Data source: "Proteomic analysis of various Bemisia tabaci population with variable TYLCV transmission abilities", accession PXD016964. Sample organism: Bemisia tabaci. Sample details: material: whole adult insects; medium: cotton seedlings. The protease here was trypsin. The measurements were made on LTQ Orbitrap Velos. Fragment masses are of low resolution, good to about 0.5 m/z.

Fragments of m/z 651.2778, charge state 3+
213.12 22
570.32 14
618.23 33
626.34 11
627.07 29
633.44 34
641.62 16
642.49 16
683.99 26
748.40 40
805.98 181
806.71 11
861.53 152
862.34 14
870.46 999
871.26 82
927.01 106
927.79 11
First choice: VLEDEDDEETKNEDGSK (90%)
Modifications: none
Elemental formula: C77H122N20O39
Theoretical neutral mass: 1950.8178 Da
Precursor error: -3.2 ppm
Bond coverage: 5 of 16
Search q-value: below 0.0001
From protein: Heat shock protein 83 (BEMITA_LOCUS7799, A0A7S5HG21)
Residues: 754-770
Measured neutral mass: 1950.812 Da
Assignments: 213.12 = b2; 683.99 = y12(2+); 748.40 = y13(2+); 805.98 = y14(2+); 861.53 = y15-18(2+) or y8-17; 870.46 = y15(2+); 927.01 = y16(2+)